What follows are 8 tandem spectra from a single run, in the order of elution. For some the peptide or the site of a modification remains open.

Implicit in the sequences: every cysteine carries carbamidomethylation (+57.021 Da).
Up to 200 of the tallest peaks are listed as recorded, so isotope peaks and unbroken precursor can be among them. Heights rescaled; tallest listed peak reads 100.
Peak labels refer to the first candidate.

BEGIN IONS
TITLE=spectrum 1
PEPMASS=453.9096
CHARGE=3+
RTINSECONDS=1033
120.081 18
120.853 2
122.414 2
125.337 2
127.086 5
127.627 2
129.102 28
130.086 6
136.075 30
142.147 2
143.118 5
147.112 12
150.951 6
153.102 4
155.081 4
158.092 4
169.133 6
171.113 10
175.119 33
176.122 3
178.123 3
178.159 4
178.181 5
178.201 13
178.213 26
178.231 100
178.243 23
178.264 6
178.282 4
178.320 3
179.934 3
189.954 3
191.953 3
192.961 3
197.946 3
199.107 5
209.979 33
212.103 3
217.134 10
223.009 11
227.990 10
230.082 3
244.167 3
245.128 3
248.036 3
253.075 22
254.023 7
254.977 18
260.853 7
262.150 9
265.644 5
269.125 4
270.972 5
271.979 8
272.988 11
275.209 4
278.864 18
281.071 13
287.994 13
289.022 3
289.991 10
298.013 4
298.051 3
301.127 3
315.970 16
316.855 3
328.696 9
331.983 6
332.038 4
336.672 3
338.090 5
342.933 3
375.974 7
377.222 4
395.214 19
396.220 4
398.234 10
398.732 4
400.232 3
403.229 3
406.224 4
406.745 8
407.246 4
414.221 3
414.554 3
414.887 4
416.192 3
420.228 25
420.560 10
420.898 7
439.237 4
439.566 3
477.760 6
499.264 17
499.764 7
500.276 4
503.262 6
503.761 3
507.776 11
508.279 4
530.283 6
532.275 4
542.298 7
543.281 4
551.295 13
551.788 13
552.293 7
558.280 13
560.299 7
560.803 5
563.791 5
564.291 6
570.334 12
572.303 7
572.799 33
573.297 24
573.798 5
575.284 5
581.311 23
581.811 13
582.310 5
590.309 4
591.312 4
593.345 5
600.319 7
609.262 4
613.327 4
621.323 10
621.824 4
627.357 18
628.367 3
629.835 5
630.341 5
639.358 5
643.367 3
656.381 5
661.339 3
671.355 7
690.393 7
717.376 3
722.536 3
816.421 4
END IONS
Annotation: 120.08 (imm F); 158.09 (y1-NH3+); 171.11 (a2+); 175.12 (y1+); 176.12 (y1+ iso1); 199.11 (b2+); 328.70 (y5++); 398.23 (y6-NH3++); 398.73 (y6-NH3++ iso1); 406.75 (y6++); 407.25 (y6++ iso1); 420.23 (y10+++); 420.56 (y10+++ iso1); 420.90 (y10+++ iso2); 499.26 (y8-NH3++); 499.76 (y8-NH3++ iso1); 507.78 (y8++); 508.28 (y8++ iso1); 542.30 (y4-NH3+); 572.30 (y9-H2O++); 572.80 (y9-NH3++); 573.30 (y9-NH3++ iso1); 573.80 (y9-NH3++ iso2); 581.31 (y9++); 581.81 (y9++ iso1); 582.31 (y9++ iso2); 621.32 (y10-NH3++); 621.82 (y10-NH3++ iso1); 629.84 (y10++); 630.34 (y10++ iso1); 639.36 (y5-NH3+); 656.38 (y5+)
Sequence: TPFSDRPVRER [good]
Modified residues: none
Formula: C58H94N20O18
Bond coverage: 6 of 10
Residues the ladder does not order: S4-D5, P7-E10

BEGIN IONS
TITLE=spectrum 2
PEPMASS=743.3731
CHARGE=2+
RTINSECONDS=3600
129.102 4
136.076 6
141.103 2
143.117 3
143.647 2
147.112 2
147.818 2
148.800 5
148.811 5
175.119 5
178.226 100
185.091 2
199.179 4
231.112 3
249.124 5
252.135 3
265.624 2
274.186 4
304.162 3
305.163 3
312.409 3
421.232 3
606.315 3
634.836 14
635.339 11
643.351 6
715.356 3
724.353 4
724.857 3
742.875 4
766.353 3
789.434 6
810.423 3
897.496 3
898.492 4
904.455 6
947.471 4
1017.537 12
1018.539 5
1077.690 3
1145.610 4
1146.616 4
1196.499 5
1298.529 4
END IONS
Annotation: -
Sequence: unidentified

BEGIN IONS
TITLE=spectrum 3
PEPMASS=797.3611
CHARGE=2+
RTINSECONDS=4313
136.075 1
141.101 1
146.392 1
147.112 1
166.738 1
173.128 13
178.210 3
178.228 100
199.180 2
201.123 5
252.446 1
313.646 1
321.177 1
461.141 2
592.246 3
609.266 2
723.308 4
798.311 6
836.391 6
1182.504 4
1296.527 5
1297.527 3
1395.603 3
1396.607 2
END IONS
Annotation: -
Sequence: not identified

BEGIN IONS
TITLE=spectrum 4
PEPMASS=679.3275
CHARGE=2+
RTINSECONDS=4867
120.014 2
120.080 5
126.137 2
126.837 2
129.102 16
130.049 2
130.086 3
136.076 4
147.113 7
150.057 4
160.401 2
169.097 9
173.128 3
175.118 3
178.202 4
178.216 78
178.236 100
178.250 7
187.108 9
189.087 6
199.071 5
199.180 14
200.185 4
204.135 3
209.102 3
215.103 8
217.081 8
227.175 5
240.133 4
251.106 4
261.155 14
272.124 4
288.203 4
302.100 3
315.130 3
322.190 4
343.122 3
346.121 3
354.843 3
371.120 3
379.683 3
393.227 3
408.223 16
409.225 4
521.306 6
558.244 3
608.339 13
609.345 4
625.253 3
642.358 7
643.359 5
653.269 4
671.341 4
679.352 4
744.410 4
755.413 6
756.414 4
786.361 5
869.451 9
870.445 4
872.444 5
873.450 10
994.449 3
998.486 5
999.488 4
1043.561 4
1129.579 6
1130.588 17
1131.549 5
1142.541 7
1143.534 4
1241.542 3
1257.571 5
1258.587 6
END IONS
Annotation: -
Sequence: unidentified
Some peaks fit a peptide that may have been co-isolated: VDGSENFSLFGGK (2+, m/z 678.83): 147.11 (y1+); 204.14 (y2+); 215.10 (b2+); 261.16 (y3+); 272.12 (b3+); 408.22 (y4+); 521.31 (y5+); 608.34 (y6+); 755.41 (y7+); 869.45 (y8+); 1142.54 (y11+); 1257.57 (y12+)

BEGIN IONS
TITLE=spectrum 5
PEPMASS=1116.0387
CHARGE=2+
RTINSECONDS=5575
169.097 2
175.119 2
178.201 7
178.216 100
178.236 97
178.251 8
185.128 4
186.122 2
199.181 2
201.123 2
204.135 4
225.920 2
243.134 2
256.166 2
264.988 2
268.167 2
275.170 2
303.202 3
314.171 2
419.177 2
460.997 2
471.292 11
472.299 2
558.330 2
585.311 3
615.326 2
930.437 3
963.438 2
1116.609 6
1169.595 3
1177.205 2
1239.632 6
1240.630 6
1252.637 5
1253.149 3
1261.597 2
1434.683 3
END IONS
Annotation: -
Sequence: no confident match

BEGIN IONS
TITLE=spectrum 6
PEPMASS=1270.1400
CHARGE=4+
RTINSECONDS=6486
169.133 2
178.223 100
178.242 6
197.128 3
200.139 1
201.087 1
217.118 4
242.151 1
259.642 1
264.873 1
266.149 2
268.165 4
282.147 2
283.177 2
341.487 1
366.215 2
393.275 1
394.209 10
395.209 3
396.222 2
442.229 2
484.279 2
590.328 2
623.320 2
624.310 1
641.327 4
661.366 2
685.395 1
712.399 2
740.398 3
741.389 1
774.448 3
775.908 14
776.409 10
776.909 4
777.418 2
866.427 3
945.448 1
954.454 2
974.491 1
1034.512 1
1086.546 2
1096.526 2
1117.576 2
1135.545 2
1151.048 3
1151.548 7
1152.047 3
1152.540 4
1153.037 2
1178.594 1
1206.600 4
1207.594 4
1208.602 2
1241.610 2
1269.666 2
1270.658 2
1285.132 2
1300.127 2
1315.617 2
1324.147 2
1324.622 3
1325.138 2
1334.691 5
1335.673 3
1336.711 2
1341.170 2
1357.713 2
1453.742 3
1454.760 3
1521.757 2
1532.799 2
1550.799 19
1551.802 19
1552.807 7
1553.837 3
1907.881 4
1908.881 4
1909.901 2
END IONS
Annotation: -
Sequence: none found

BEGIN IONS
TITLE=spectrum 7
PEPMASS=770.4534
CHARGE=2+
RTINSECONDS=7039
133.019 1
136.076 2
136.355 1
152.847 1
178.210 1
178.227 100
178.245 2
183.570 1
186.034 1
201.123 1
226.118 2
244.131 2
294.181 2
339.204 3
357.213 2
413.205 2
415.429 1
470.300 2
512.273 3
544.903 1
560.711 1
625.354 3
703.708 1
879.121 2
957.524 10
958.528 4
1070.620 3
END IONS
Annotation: 226.12 (b3-H2O+); 244.13 (b3+); 339.20 (b4-H2O+); 357.21 (b4+); 470.30 (b5+); 957.52 (y9+); 958.53 (y9+ iso1); 1070.62 (y10+)
Sequence: GVSLLLPTDVVIADK [good]
Modified residues: none
Formula: C70H122N16O22
Bond coverage: 4 of 14
Residues the ladder does not order: G1-S3, P7-K15

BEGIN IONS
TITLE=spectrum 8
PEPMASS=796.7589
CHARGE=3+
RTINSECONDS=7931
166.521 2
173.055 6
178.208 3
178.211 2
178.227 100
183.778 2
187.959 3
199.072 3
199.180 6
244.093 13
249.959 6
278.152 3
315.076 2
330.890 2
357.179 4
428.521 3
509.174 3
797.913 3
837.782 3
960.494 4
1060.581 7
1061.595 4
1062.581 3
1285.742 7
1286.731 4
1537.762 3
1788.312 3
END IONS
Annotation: 173.06 (b2+); 244.09 (b3+); 278.15 (y2+); 357.18 (b4+); 1060.58 (y9+); 1285.74 (y11+)
Sequence: DGAILLFNGSDPKPVSIWTVMK [good]
Modified residues: none
Formula: C110H174N26O31S
Bond coverage: 6 of 21
Residues the ladder does not order: D1-G2, L5-D11, P12-K13, P14-V20, M21-K22

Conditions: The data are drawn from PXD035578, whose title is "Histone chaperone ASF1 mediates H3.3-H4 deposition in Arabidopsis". Species sampled: Arabidopsis thaliana. Experimental condition: strain: Col-0; method: IP-MS, 140 min gradient, Orbitrap. Proteins were digested with trypsin. The method of fragmentation was HCD.